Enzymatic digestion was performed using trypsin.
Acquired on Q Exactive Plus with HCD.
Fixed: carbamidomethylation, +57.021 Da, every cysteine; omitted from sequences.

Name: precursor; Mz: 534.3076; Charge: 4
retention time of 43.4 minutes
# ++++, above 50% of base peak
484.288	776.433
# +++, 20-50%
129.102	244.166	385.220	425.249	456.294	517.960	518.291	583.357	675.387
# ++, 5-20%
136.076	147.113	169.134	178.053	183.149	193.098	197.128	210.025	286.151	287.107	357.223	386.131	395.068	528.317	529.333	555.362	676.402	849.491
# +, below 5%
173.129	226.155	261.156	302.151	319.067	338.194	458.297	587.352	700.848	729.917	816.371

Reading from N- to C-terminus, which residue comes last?
That is lysine (K).

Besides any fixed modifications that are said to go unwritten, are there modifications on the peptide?
The answer is no.

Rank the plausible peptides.
  REVVVPVKFQFEFATLPK, confident

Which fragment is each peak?
y(1)	147.113
y(2)	244.166
y(4)	458.297
y(5)	529.333
y(6)	676.402
y(13)++	776.433
y(13)+++	517.960
b(2)	286.151
b(3)	385.220
b(4)	484.288
b(5)	583.357
y(1)-H2O	129.102
y(2)-H2O	226.155
a(3)	357.223
a(4)	456.294
a(5)	555.362
internal-VP-CO	169.134
internal-VP	197.128
y(13)+++ isotope	518.291